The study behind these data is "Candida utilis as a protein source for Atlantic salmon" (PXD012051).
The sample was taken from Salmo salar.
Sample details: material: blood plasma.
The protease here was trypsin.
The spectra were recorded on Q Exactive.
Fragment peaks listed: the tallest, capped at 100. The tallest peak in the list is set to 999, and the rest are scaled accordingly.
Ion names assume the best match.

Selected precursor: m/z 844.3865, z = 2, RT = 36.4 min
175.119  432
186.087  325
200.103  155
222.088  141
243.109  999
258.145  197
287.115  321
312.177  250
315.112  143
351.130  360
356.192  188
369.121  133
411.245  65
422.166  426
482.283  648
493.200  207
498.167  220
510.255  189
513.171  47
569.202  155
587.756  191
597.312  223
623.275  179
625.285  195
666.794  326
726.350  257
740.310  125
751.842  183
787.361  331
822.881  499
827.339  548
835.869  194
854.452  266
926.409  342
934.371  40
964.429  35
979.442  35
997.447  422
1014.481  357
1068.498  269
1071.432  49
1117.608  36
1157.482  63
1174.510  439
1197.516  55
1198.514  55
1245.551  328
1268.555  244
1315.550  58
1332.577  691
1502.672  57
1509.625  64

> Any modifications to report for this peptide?
Yes (carbamylation on the N-terminus, carbamidomethylation on C7 and carbamidomethylation on C8).

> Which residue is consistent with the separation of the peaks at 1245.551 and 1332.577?
A gap of 87.026 fits serine (S), residue mass 87.032.

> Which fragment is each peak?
{"y1": 175.119, "y2": 312.177, "y3": 411.245, "y4": 482.283, "y5": 597.312, "y6": 726.350, "y7": 854.452, "y8": 1014.481, "y9": 1174.510, "y9++": 587.756, "y10": 1245.551, "y10++": 623.275, "y11": 1332.577, "y11++": 666.794, "y13": 1502.672, "y13++": 751.842, "y14++": 787.361, "b2": 186.087, "b3": 243.109, "b4": 356.192, "y8-NH3": 997.447, "y9-NH3": 1157.482, "y11-NH3": 1315.550, "precursor-NH3++": 835.869, "internal KE": 258.145}

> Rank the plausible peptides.
(+43.01)-AAGLSAC(+57.02)C(+57.02)KEDAVHR
ID confidence: 0.90
Alternatives: none in contention

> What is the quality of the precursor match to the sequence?
The theoretical value, m/z 844.3856, yields a relative error of +1.1 ppm.

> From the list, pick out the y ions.
y1, y2, y3, y4, y5, y6, y7, y8, y9, y10, y11, y13 and y14.

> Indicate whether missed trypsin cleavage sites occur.
missed=1; after K9.